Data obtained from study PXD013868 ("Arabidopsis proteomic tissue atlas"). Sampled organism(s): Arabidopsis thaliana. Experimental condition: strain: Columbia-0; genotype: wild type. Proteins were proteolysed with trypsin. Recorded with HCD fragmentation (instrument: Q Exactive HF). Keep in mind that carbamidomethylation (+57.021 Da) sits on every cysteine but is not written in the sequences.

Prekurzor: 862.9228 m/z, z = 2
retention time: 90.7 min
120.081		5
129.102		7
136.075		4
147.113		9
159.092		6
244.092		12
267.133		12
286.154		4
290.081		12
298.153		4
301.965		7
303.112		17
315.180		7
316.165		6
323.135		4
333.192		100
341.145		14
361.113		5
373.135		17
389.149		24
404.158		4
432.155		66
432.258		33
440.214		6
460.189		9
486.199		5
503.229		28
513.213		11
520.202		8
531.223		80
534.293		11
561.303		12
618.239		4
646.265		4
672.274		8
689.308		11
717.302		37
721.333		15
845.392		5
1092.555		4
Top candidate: DQEFIEATKEPGITF 80% or another sequence or form 20%
Observed mass: 1723.831 Da
Peak identities:
- 120.08: Imm-F
- 244.09: b2
- 267.13: y2
- 373.14: b3
- 520.20: b4
- 534.29: y5
- 1092.56: y10